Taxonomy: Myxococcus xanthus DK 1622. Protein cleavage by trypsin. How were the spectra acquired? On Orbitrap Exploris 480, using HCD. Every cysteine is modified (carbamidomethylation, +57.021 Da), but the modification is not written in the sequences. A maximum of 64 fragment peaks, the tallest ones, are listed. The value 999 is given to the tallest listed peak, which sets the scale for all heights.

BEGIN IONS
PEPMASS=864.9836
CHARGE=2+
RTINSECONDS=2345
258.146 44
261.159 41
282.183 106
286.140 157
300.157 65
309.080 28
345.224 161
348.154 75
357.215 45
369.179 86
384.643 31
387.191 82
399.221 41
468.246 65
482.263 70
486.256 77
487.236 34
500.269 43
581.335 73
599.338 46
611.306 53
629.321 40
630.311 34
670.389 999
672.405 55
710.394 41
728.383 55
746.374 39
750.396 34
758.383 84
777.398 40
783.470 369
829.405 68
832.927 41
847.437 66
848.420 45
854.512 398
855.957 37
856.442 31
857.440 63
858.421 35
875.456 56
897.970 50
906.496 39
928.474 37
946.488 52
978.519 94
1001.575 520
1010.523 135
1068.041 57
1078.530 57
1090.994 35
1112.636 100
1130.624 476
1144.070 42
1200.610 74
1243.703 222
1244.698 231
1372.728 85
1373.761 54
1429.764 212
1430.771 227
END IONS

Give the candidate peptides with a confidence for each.
VTVGELEFAIPLDAVR (99%)

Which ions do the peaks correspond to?
  258.146 int TVG
  282.183 b_3-H2O+
  286.140 int VGE
  300.157 int GEL
  345.224 y_3+
  348.154 int EFA
  357.215 b_4+
  399.221 int VGEL
  468.246 b_5-H2O+
  486.256 b_5+
  581.335 b_6-H2O+
  599.338 b_6+
  670.389 y_6+
  728.383 b_7+
  783.470 y_7+
  854.512 y_8+
  857.440 b_8-H2O+
  875.456 b_8+
  928.474 b_9-H2O+
  946.488 b_9+
  1001.575 y_9+
  1130.624 y_10+
  1243.703 y_11+
  1244.698 y_11+ iso1
  1372.728 y_12+
  1429.764 y_13+
  1430.771 y_13+ iso1

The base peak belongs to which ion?
m/z 670.389 is labelled y_6+, which refers to the last 6 residues (PLDAVR), charge 1+.